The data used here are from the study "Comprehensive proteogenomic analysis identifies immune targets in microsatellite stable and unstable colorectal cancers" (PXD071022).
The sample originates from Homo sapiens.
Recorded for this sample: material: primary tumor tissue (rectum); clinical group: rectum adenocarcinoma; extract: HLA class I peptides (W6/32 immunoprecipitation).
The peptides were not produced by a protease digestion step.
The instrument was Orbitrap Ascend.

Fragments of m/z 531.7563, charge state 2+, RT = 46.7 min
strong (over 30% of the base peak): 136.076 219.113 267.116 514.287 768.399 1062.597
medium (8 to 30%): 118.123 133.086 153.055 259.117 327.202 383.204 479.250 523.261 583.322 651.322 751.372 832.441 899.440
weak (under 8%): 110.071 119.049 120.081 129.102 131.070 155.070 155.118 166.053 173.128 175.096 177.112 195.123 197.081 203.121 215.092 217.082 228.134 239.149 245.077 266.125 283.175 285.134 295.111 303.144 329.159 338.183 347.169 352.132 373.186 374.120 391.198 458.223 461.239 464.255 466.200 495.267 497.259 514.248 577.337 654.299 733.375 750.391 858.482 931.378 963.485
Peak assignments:
ion	m/z
y3 +HQV	383.204
y5 +SI	583.322
y7 +GQ	768.399
y8 +M	899.440
b2 +YM	295.111
b3 +G	352.132
y2-H2O	228.134
y7-H2O	750.391
y7-NH3	751.372
a2	267.116
internal SIH	338.183
immonium H	110.071
immonium Y	136.076
Likeliest peptide: YMGQSIHQV, confident
Modified residues: none
Elemental formula: C46H71N13O14S
Explained intensity: 40%
Cleavages seen: 5 of 8
Protein: Signal transducing adapter molecule 2 (STAM2, O75886)
Species: Homo sapiens
Precursor neutral mass: 1061.498 Da
Order taken from the database: S5-I6, H7-V9